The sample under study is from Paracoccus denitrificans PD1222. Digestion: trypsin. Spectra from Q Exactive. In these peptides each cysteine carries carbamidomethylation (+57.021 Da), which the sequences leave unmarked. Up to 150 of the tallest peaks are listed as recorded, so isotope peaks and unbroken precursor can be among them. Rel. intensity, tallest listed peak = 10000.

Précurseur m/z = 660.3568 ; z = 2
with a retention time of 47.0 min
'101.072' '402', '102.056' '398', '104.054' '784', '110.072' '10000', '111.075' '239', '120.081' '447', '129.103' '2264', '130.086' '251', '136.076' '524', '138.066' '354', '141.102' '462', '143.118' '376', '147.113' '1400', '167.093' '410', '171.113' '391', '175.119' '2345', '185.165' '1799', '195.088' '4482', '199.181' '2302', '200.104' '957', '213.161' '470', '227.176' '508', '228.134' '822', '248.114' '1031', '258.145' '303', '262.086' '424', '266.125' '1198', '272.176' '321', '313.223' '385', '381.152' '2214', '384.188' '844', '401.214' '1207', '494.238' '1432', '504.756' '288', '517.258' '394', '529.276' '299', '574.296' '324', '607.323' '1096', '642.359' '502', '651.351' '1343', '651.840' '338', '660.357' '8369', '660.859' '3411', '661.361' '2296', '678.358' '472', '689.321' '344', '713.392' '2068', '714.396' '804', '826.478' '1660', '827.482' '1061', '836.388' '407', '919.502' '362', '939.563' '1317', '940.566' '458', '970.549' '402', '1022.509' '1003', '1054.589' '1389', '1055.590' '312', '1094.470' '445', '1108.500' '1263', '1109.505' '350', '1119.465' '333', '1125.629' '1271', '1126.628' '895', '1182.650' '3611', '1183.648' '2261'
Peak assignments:
Imm-Q 101.07
Imm-E 102.06
Imm-H 110.07
Imm-H M+1 111.08
a2 167.09
y1 175.12
b2 195.09
internal LI-CO 199.18
internal LI 227.18
b3-H2O 248.11
b3 266.13
b4 381.15
y3-NH3 384.19
y3 401.21
b5 494.24
y4 529.28
b6 607.32
y5 642.36
p-H2O 2+ 651.35
p-NH3 2+ 651.84
p 2+ 660.36
p 2+ M+1 660.86
p 2+ M+2 661.36
b7 678.36
y6 713.39
y6 M+1 714.40
y7 826.48
y7 M+1 827.48
b9 919.50
y8 939.56
y8 M+1 940.57
y9 1054.59
y9 M+1 1055.59
y10 1125.63
y10 M+1 1126.63
y11 1182.65
y11 M+1 1183.65
Plausible peptides:
1) HGADLIALQPER (prob. 99%)
Theoretical neutral mass: 1318.6993 Da
Backbone bonds with an ion: 10 of 11
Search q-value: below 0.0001
Order not shown by the fragments: P10-E11